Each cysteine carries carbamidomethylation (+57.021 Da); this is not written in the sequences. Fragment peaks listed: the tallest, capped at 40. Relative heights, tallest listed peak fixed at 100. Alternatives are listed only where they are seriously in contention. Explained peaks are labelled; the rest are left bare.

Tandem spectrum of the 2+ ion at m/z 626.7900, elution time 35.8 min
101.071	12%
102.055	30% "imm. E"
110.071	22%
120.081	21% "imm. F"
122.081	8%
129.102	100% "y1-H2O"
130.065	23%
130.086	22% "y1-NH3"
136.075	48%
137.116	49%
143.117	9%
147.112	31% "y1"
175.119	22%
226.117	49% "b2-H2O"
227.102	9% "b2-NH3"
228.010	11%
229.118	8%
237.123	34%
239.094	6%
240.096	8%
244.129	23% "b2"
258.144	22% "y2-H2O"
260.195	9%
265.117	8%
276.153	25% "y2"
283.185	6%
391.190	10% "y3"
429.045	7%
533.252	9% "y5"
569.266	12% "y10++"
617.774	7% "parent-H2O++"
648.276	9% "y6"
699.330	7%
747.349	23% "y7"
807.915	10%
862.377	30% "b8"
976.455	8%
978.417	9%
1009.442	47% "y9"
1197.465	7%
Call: N(+0.98)KFDVDAADEK
Est. probability: 99%
Other contenders: nothing close
Calculated monoisotopic mass: 1251.5619 Da
Precursor mass error: +2.8 ppm
Bonds covered: 8 of 10
Source protein: 5'-3' exoribonuclease 2 (XRN2, Q9H0D6)
Position in protein: 523-533
Order not shown by the fragments: F3-D4

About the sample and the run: The sample was prepared from Homo sapiens. Enzymatic digestion was performed using trypsin. Which fragmentation method? HCD.